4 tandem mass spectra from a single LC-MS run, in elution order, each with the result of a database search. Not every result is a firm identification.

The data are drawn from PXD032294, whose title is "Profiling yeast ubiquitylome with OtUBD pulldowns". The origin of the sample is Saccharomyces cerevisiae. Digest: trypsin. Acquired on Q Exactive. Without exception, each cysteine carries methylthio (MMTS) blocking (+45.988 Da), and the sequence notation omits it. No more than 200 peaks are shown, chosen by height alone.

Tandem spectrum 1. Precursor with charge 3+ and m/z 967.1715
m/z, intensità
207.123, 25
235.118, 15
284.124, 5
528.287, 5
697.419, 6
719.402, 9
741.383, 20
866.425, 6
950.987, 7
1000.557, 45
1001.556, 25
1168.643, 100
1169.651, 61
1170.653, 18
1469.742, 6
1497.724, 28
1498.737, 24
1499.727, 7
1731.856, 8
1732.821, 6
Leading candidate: ETAAGPANIRPYAGQPHPAPLVYPQQR
Match confidence: low
Neutral mass: 2898.493 Da
Annotation: {"207.123": "PH-CO internal", "235.118": "PH internal", "284.124": "b3-H2O", "528.287": "y4", "866.425": "b17++", "1000.557": "y8", "1001.556": "y8 iso1", "1168.643": "y10", "1169.651": "y10 iso1", "1170.653": "y10 iso2", "1469.742": "a15", "1497.724": "b15", "1498.737": "b15 iso1", "1499.727": "b15 iso2", "1731.856": "b17"}

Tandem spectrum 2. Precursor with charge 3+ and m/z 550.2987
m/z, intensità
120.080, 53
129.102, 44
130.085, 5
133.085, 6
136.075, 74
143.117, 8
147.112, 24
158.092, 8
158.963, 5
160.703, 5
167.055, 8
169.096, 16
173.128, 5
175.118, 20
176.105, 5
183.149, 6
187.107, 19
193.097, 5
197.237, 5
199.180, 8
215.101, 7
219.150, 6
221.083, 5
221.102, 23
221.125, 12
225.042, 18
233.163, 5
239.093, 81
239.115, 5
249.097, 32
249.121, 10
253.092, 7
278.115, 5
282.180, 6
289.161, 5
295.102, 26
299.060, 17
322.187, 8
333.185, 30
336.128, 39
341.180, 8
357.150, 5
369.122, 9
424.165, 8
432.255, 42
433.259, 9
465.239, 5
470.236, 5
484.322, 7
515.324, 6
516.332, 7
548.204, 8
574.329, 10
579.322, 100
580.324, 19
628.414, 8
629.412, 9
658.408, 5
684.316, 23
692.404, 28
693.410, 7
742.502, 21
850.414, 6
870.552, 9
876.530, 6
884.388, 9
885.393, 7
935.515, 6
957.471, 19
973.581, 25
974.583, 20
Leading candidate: [Gln->pyro-Glu]-QHSPDKPALIFVASR
Match confidence: high
Modifications: cyclisation to pyroglutamate on the N-terminus | Matched intensity: 46% | Neutral mass: 1647.874 Da
Annotation: {"120.080": "immonium F", "158.092": "y1-NH3", "169.096": "PA internal", "175.118": "y1", "221.102": "a2", "249.097": "b2", "282.180": "PAL internal", "333.185": "y3", "336.128": "b3", "341.180": "PDK internal", "432.255": "y4", "433.259": "y4 iso1", "470.236": "b9-H2O++", "548.204": "b5", "579.322": "y5", "580.324": "y5 iso1", "692.404": "y6", "693.410": "y6 iso1", "876.530": "y8", "957.471": "b9", "973.581": "y9", "974.583": "y9 iso1"}

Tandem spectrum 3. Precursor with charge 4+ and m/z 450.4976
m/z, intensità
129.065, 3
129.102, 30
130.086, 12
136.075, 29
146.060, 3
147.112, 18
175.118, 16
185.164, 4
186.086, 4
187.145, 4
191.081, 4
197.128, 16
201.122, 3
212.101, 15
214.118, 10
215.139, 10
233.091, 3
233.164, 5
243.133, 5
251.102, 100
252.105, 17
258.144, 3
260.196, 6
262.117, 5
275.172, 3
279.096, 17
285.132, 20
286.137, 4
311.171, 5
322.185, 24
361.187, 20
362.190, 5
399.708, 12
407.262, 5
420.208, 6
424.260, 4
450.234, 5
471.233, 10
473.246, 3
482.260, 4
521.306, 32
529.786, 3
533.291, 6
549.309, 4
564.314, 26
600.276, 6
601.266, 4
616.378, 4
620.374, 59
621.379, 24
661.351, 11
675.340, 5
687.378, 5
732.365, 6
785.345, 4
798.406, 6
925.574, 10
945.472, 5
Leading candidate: LKEQIELFHQLSGEK
Match confidence: fairly high
Modifications: none | Matched intensity: 17% | Neutral mass: 1797.961 Da
Annotation: {"129.102": "y1-H2O", "130.086": "y1-NH3", "147.112": "y1", "258.144": "y2-H2O", "399.708": "y7++", "420.208": "y4", "473.246": "y8++", "482.260": "b4-NH3", "529.786": "y9++", "533.291": "y5", "661.351": "y6", "798.406": "y7", "945.472": "y8"}

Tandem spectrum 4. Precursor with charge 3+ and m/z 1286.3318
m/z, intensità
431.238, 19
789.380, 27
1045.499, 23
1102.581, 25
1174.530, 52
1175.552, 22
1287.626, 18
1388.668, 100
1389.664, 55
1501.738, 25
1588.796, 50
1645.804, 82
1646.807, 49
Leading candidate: SLKPSNFINTPEVIETLSGALGSITLEQQQTEQQR
Match confidence: fairly high
Modifications: none | Matched intensity: 93% | Neutral mass: 3855.974 Da
Annotation: {"431.238": "y3", "789.380": "y6", "1045.499": "y8", "1102.581": "b10", "1174.530": "y9", "1388.668": "y11", "1389.664": "y11 iso1", "1501.738": "y12", "1588.796": "y13", "1645.804": "y14", "1646.807": "y14 iso1"}